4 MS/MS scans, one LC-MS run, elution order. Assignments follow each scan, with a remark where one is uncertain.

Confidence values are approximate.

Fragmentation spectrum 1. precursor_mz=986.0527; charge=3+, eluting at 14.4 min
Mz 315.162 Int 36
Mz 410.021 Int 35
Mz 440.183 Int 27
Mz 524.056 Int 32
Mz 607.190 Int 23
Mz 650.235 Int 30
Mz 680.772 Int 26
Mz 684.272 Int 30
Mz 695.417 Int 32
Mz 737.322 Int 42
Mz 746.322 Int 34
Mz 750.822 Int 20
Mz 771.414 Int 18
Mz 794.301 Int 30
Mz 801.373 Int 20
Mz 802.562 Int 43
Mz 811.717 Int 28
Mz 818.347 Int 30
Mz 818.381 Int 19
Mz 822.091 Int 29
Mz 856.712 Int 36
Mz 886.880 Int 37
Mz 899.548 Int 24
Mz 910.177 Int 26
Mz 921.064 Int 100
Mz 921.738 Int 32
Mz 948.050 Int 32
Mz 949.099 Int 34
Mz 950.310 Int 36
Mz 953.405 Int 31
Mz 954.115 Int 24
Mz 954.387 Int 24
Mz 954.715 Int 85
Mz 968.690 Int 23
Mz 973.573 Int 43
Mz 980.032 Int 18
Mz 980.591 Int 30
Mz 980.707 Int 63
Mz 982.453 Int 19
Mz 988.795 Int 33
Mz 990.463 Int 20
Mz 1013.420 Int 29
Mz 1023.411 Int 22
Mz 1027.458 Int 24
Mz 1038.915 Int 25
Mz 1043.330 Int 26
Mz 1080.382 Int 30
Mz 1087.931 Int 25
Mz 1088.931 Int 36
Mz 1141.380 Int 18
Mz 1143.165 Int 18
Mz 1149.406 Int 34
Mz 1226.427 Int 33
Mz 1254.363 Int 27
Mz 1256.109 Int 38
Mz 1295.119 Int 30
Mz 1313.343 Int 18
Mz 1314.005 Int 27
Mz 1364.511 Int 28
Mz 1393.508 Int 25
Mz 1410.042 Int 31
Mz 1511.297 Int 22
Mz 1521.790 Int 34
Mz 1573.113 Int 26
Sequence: NNT(+79.97)AAETEDDES(+79.97)DGEDRGGGTSGSLRR, probability 10% or NNTAAET(+79.97)EDDES(+79.97)DGEDRGGGTSGSLRR, probability 10% or NNT(+79.97)AAETEDDESDGEDRGGGTSGS(+79.97)LRR, probability 10% or NNT(+79.97)AAETEDDESDGEDRGGGTS(+79.97)GSLRR, probability 10%
Matched peaks (top candidate):
Mz 315.162 Int 36 [?]
Mz 410.021 Int 35 [?]
Mz 440.183 Int 27 [?]
Mz 524.056 Int 32 [?]
Mz 607.190 Int 23 [?]
Mz 650.235 Int 30 [?]
Mz 680.772 Int 26 [?]
Mz 684.272 Int 30 [?]
Mz 695.417 Int 32 [?]
Mz 737.322 Int 42 [?]
Mz 746.322 Int 34 [?]
Mz 750.822 Int 20 [?]
Mz 771.414 Int 18 [?]
Mz 794.301 Int 30 [?]
Mz 801.373 Int 20 [?]
Mz 802.562 Int 43 [?]
Mz 811.717 Int 28 [?]
Mz 818.347 Int 30 [?]
Mz 818.381 Int 19 [?]
Mz 822.091 Int 29 [?]
Mz 856.712 Int 36 [?]
Mz 886.880 Int 37 [?]
Mz 899.548 Int 24 [?]
Mz 910.177 Int 26 [?]
Mz 921.064 Int 100 [?]
Mz 921.738 Int 32 [?]
Mz 948.050 Int 32 [?]
Mz 949.099 Int 34 [?]
Mz 950.310 Int 36 [?]
Mz 953.405 Int 31 [precursor-H3PO4³⁺]
Mz 954.115 Int 24 [?]
Mz 954.387 Int 24 [?]
Mz 954.715 Int 85 [?]
Mz 968.690 Int 23 [?]
Mz 973.573 Int 43 [?]
Mz 980.032 Int 18 [precursor-H2O³⁺]
Mz 980.591 Int 30 [?]
Mz 980.707 Int 63 [?]
Mz 982.453 Int 19 [?]
Mz 988.795 Int 33 [?]
Mz 990.463 Int 20 [?]
Mz 1013.420 Int 29 [?]
Mz 1023.411 Int 22 [y(19)²⁺]
Mz 1027.458 Int 24 [?]
Mz 1038.915 Int 25 [?]
Mz 1043.330 Int 26 [?]
Mz 1080.382 Int 30 [?]
Mz 1087.931 Int 25 [y(20)²⁺]
Mz 1088.931 Int 36 [?]
Mz 1141.380 Int 18 [b(10)]
Mz 1143.165 Int 18 [?]
Mz 1149.406 Int 34 [?]
Mz 1226.427 Int 33 [?]
Mz 1254.363 Int 27 [?]
Mz 1256.109 Int 38 [?]
Mz 1295.119 Int 30 [?]
Mz 1313.343 Int 18 [?]
Mz 1314.005 Int 27 [?]
Mz 1364.511 Int 28 [y(25)²⁺]
Mz 1393.508 Int 25 [?]
Mz 1410.042 Int 31 [?]
Mz 1511.297 Int 22 [?]
Mz 1521.790 Int 34 [?]
Mz 1573.113 Int 26 [?]

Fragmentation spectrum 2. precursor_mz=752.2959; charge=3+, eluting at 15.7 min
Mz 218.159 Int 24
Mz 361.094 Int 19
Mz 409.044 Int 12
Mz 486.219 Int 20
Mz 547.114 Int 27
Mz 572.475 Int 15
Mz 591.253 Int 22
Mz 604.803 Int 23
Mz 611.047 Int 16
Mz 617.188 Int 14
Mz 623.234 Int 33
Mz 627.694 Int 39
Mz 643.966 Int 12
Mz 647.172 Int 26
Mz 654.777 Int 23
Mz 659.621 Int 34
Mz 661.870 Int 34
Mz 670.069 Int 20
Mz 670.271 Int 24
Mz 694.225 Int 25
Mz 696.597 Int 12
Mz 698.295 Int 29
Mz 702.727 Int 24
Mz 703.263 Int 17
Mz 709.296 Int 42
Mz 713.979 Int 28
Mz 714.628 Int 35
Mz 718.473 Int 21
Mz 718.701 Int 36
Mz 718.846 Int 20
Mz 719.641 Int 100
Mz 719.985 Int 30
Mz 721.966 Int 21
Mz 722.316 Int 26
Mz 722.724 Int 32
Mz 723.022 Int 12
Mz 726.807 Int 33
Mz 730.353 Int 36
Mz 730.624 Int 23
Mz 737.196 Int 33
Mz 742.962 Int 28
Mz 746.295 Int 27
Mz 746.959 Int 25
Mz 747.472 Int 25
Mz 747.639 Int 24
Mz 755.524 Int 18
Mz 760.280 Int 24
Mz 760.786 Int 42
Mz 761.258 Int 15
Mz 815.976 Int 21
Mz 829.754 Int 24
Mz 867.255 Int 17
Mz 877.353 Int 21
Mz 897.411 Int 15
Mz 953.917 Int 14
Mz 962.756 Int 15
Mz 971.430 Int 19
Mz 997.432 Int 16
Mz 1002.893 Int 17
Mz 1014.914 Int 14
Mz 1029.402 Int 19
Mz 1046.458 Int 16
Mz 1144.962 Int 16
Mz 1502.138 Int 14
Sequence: YSDEQLNS(+79.97)GRQS(+79.97)PSQNER, probability 85%
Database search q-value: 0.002
Matched peaks:
Mz 218.159 Int 24 [?]
Mz 361.094 Int 19 [?]
Mz 409.044 Int 12 [?]
Mz 486.219 Int 20 [?]
Mz 547.114 Int 27 [?]
Mz 572.475 Int 15 [?]
Mz 591.253 Int 22 [y(9)²⁺]
Mz 604.803 Int 23 [?]
Mz 611.047 Int 16 [?]
Mz 617.188 Int 14 [?]
Mz 623.234 Int 33 [b(5)]
Mz 627.694 Int 39 [?]
Mz 643.966 Int 12 [?]
Mz 647.172 Int 26 [?]
Mz 654.777 Int 23 [?]
Mz 659.621 Int 34 [?]
Mz 661.870 Int 34 [?]
Mz 670.069 Int 20 [?]
Mz 670.271 Int 24 [?]
Mz 694.225 Int 25 [?]
Mz 696.597 Int 12 [?]
Mz 698.295 Int 29 [?]
Mz 702.727 Int 24 [?]
Mz 703.263 Int 17 [y(11)²⁺]
Mz 709.296 Int 42 [?]
Mz 713.979 Int 28 [?]
Mz 714.628 Int 35 [?]
Mz 718.473 Int 21 [?]
Mz 718.701 Int 36 [?]
Mz 718.846 Int 20 [?]
Mz 719.641 Int 100 [precursor-H3PO4³⁺]
Mz 719.985 Int 30 [?]
Mz 721.966 Int 21 [?]
Mz 722.316 Int 26 [?]
Mz 722.724 Int 32 [?]
Mz 723.022 Int 12 [?]
Mz 726.807 Int 33 [?]
Mz 730.353 Int 36 [y(6)]
Mz 730.624 Int 23 [?]
Mz 737.196 Int 33 [?]
Mz 742.962 Int 28 [?]
Mz 746.295 Int 27 [precursor-H2O³⁺]
Mz 746.959 Int 25 [?]
Mz 747.472 Int 25 [?]
Mz 747.639 Int 24 [?]
Mz 755.524 Int 18 [?]
Mz 760.280 Int 24 [y(12)²⁺]
Mz 760.786 Int 42 [y(12)²⁺+i]
Mz 761.258 Int 15 [?]
Mz 815.976 Int 21 [?]
Mz 829.754 Int 24 [?]
Mz 867.255 Int 17 [?]
Mz 877.353 Int 21 [?]
Mz 897.411 Int 15 [?]
Mz 953.917 Int 14 [y(16)-H3PO4²⁺]
Mz 962.756 Int 15 [?]
Mz 971.430 Int 19 [?]
Mz 997.432 Int 16 [y(17)-H3PO4²⁺]
Mz 1002.893 Int 17 [y(16)²⁺]
Mz 1014.914 Int 14 [?]
Mz 1029.402 Int 19 [?]
Mz 1046.458 Int 16 [?]
Mz 1144.962 Int 16 [?]
Mz 1502.138 Int 14 [?]

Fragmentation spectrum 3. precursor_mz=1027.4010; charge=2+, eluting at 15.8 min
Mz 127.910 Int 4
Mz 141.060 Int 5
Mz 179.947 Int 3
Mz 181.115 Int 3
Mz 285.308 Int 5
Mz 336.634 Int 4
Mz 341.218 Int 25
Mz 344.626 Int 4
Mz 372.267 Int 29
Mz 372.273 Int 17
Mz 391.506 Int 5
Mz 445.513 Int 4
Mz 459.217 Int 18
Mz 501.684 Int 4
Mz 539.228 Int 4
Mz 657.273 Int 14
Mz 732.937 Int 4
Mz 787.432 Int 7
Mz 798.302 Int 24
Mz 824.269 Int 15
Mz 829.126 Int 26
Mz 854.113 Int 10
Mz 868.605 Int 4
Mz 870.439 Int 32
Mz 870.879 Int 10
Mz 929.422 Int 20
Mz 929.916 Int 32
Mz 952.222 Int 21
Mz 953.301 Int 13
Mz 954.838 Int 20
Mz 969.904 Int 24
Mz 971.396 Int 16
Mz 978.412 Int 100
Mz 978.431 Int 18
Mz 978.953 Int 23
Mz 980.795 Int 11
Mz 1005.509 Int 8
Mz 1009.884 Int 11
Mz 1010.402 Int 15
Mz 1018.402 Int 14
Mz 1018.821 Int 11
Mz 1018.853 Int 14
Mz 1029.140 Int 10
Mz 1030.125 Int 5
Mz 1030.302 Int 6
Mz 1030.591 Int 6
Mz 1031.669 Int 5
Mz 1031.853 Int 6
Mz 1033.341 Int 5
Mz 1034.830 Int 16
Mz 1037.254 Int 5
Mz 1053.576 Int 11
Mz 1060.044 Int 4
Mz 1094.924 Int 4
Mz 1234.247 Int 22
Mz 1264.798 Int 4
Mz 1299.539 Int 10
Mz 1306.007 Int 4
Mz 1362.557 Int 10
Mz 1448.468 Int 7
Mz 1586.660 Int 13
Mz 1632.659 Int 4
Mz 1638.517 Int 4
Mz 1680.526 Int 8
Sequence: S(+79.97)EEISES(+79.97)ESEETNAPKK, probability 25% or S(+79.97)EEISESES(+79.97)EETNAPKK, probability 25% or SEEIS(+79.97)ESES(+79.97)EETNAPKK, probability 20% or SEEIS(+79.97)ES(+79.97)ESEETNAPKK, probability 15%
Matched peaks (top candidate):
Mz 127.910 Int 4 [?]
Mz 141.060 Int 5 [?]
Mz 179.947 Int 3 [?]
Mz 181.115 Int 3 [?]
Mz 285.308 Int 5 [?]
Mz 336.634 Int 4 [?]
Mz 341.218 Int 25 [?]
Mz 344.626 Int 4 [?]
Mz 372.267 Int 29 [y(3)]
Mz 372.273 Int 17 [?]
Mz 391.506 Int 5 [?]
Mz 445.513 Int 4 [?]
Mz 459.217 Int 18 [?]
Mz 501.684 Int 4 [?]
Mz 539.228 Int 4 [?]
Mz 657.273 Int 14 [b(6)-H3PO4]
Mz 732.937 Int 4 [?]
Mz 787.432 Int 7 [y(7)]
Mz 798.302 Int 24 [?]
Mz 824.269 Int 15 [b(7)-H3PO4]
Mz 829.126 Int 26 [?]
Mz 854.113 Int 10 [?]
Mz 868.605 Int 4 [?]
Mz 870.439 Int 32 [?]
Mz 870.879 Int 10 [y(15)-NH3²⁺]
Mz 929.422 Int 20 [?]
Mz 929.916 Int 32 [?]
Mz 952.222 Int 21 [?]
Mz 953.301 Int 13 [b(8)-H3PO4]
Mz 954.838 Int 20 [?]
Mz 969.904 Int 24 [?]
Mz 971.396 Int 16 [?]
Mz 978.412 Int 100 [precursor-H3PO4²⁺]
Mz 978.431 Int 18 [?]
Mz 978.953 Int 23 [?]
Mz 980.795 Int 11 [?]
Mz 1005.509 Int 8 [?]
Mz 1009.884 Int 11 [?]
Mz 1010.402 Int 15 [?]
Mz 1018.402 Int 14 [precursor-H2O²⁺]
Mz 1018.821 Int 11 [?]
Mz 1018.853 Int 14 [?]
Mz 1029.140 Int 10 [?]
Mz 1030.125 Int 5 [?]
Mz 1030.302 Int 6 [?]
Mz 1030.591 Int 6 [?]
Mz 1031.669 Int 5 [?]
Mz 1031.853 Int 6 [?]
Mz 1033.341 Int 5 [?]
Mz 1034.830 Int 16 [?]
Mz 1037.254 Int 5 [?]
Mz 1053.576 Int 11 [?]
Mz 1060.044 Int 4 [?]
Mz 1094.924 Int 4 [?]
Mz 1234.247 Int 22 [?]
Mz 1264.798 Int 4 [?]
Mz 1299.539 Int 10 [y(11)]
Mz 1306.007 Int 4 [?]
Mz 1362.557 Int 10 [?]
Mz 1448.468 Int 7 [?]
Mz 1586.660 Int 13 [?]
Mz 1632.659 Int 4 [?]
Mz 1638.517 Int 4 [?]
Mz 1680.526 Int 8 [?]

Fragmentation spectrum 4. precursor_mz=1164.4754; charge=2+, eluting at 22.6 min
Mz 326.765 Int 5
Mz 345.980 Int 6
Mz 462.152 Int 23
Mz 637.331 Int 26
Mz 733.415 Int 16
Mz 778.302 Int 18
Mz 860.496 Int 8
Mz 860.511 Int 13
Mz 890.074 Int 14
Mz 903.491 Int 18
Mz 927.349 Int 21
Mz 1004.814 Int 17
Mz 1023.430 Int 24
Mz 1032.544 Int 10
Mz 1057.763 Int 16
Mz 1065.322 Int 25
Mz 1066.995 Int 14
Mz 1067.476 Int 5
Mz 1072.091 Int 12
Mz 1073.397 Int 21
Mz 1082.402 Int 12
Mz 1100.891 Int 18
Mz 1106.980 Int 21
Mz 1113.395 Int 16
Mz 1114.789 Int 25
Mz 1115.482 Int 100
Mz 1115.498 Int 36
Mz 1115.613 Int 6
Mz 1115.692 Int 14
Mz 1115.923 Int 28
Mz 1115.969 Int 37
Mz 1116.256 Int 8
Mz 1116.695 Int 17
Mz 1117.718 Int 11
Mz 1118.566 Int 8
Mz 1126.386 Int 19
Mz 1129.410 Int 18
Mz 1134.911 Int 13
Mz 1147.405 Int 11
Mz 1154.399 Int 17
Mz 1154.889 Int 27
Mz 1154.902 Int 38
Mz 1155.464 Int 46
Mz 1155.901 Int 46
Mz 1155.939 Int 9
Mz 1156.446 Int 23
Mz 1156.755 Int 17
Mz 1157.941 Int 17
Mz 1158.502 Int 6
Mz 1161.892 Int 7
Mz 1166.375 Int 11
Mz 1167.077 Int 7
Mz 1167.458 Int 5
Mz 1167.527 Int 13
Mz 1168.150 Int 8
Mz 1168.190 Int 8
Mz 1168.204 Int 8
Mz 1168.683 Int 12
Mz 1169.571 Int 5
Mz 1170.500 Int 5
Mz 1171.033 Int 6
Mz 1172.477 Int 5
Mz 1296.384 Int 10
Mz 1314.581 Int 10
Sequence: IAAPELHKGDS(+79.97)DS(+79.97)EEDEPTK, probability 50% or IAAPELHKGDS(+79.97)DSEEDEPT(+79.97)K, probability 35%
Matched peaks (top candidate):
Mz 326.765 Int 5 [?]
Mz 345.980 Int 6 [?]
Mz 462.152 Int 23 [?]
Mz 637.331 Int 26 [?]
Mz 733.415 Int 16 [?]
Mz 778.302 Int 18 [?]
Mz 860.496 Int 8 [b(8)]
Mz 860.511 Int 13 [?]
Mz 890.074 Int 14 [?]
Mz 903.491 Int 18 [?]
Mz 927.349 Int 21 [?]
Mz 1004.814 Int 17 [?]
Mz 1023.430 Int 24 [y(18)-H3PO4²⁺]
Mz 1032.544 Int 10 [b(10)]
Mz 1057.763 Int 16 [?]
Mz 1065.322 Int 25 [?]
Mz 1066.995 Int 14 [?]
Mz 1067.476 Int 5 [?]
Mz 1072.091 Int 12 [?]
Mz 1073.397 Int 21 [?]
Mz 1082.402 Int 12 [b(19)-H2O²⁺]
Mz 1100.891 Int 18 [?]
Mz 1106.980 Int 21 [?]
Mz 1113.395 Int 16 [?]
Mz 1114.789 Int 25 [?]
Mz 1115.482 Int 100 [precursor-H3PO4²⁺]
Mz 1115.498 Int 36 [?]
Mz 1115.613 Int 6 [?]
Mz 1115.692 Int 14 [?]
Mz 1115.923 Int 28 [?]
Mz 1115.969 Int 37 [?]
Mz 1116.256 Int 8 [?]
Mz 1116.695 Int 17 [?]
Mz 1117.718 Int 11 [?]
Mz 1118.566 Int 8 [?]
Mz 1126.386 Int 19 [?]
Mz 1129.410 Int 18 [y(9)]
Mz 1134.911 Int 13 [?]
Mz 1147.405 Int 11 [?]
Mz 1154.399 Int 17 [?]
Mz 1154.889 Int 27 [?]
Mz 1154.902 Int 38 [?]
Mz 1155.464 Int 46 [precursor-H2O²⁺]
Mz 1155.901 Int 46 [?]
Mz 1155.939 Int 9 [precursor-NH3²⁺]
Mz 1156.446 Int 23 [precursor-NH3²⁺+i]
Mz 1156.755 Int 17 [?]
Mz 1157.941 Int 17 [?]
Mz 1158.502 Int 6 [?]
Mz 1161.892 Int 7 [?]
Mz 1166.375 Int 11 [?]
Mz 1167.077 Int 7 [?]
Mz 1167.458 Int 5 [?]
Mz 1167.527 Int 13 [?]
Mz 1168.150 Int 8 [?]
Mz 1168.190 Int 8 [?]
Mz 1168.204 Int 8 [?]
Mz 1168.683 Int 12 [?]
Mz 1169.571 Int 5 [?]
Mz 1170.500 Int 5 [?]
Mz 1171.033 Int 6 [?]
Mz 1172.477 Int 5 [?]
Mz 1296.384 Int 10 [y(10)]
Mz 1314.581 Int 10 [b(12)]

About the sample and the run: Sample from Homo sapiens. Protease: trypsin.